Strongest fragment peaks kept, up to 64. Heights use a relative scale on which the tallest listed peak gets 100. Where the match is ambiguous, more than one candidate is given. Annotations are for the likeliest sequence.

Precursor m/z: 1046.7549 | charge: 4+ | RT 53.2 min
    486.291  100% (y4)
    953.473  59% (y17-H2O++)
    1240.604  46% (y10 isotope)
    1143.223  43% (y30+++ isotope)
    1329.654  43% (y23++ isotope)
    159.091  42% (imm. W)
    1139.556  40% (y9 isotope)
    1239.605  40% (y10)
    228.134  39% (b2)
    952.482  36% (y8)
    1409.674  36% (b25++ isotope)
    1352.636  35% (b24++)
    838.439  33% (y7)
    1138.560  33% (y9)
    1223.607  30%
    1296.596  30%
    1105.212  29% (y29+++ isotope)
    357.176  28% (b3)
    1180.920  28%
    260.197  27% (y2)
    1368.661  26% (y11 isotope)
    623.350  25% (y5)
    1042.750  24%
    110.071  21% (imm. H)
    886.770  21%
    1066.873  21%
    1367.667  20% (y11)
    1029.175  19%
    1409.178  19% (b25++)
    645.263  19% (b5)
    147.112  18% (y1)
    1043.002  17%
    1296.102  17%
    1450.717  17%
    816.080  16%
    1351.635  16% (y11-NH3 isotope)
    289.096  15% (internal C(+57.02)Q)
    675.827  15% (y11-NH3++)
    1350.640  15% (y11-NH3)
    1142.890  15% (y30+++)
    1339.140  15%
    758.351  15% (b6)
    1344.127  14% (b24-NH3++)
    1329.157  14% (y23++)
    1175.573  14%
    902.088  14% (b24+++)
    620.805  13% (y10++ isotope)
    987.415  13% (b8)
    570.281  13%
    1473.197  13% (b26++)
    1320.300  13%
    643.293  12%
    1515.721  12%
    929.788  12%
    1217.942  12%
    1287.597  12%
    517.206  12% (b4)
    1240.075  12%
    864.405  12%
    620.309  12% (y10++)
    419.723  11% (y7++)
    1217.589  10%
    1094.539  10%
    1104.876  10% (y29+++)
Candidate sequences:
* LNEC(+57.02)QLNN(+0.98)LNALEPDHRVESEGGLIQTWNSQHPELK: toss-up
* LNEC(+57.02)QLN(+0.98)NLNALEPDHRVESEGGLIQTWNSQHPELK: long shot
Same sequence; the site is what is uncertain.

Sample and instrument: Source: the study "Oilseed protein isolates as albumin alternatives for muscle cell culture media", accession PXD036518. The sample: organism: Glycine max; material: soybean protein isolate; extract: alkaline extraction, acid precipitation, soluble at pH 7.2, ultrafiltration 3 kDa. For digestion, trypsin was used. Peptides were fragmented with HCD and the spectra were recorded on Orbitrap Exploris 480.